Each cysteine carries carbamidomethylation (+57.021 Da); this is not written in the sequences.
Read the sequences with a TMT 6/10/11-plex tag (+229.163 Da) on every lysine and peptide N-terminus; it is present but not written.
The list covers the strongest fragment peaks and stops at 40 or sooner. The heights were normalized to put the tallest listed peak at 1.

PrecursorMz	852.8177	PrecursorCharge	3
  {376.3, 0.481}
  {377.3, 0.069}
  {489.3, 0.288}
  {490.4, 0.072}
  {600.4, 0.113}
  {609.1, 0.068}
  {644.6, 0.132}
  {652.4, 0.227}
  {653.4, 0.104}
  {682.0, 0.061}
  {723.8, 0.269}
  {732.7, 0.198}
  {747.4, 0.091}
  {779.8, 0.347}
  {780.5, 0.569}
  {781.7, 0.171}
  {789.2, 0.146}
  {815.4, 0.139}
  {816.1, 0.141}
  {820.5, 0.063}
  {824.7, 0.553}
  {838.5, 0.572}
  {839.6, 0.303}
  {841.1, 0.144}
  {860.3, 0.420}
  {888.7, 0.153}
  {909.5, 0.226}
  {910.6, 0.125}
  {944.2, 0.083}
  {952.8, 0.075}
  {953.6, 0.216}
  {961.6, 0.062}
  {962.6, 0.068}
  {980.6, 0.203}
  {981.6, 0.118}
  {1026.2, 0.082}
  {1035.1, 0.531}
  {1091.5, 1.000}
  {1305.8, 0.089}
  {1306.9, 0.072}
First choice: LSGIFLTQ[+0.9840]GSAGTLAAGEYLK - 90%
Mods: deamidation on Q8 | Elemental formula: C111[13C]8H192N24[15N]2O35 | Monoisotopic mass: 2555.4253 Da | Error: +2.4 ppm | Intensity explained: 71% | Backbone bonds with an ion: 13 of 20 | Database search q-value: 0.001 | Taxon: Paratrimastix pyriformis | Neutral mass: 2555.431 Da
Explained peaks: 376.3 y1; 377.3 y1 13C; 489.3 y2; 490.4 y2 13C; 600.4 b4; 609.1 b10-H2O++; 644.6 b11-H2O++; 652.4 y3; 682.0 b12++; 732.7 b13++; 747.4 b5; 789.2 b14++; 815.4 b15-H2O++; 820.5 y5-H2O; 824.7 b15++; 838.5 y5; 839.6 y5 13C; 860.3 b16++; 888.7 b17++; 909.5 y6; 910.6 y6 13C; 944.2 b18-H2O++; 952.8 b18++; 961.6 b7; 962.6 y7-H2O; 980.6 y7; 981.6 y7 13C; 1091.5 b20++; 1305.8 b11; 1306.9 b11 13C

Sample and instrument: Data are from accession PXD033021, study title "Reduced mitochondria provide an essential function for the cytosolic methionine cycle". The biological source of the sample is Paratrimastix pyriformis. Peptides were produced with trypsin as the protease. Instrument used: Orbitrap Fusion. Fragmentation used: CID. MS2 resolution: low (0.5 m/z tolerance).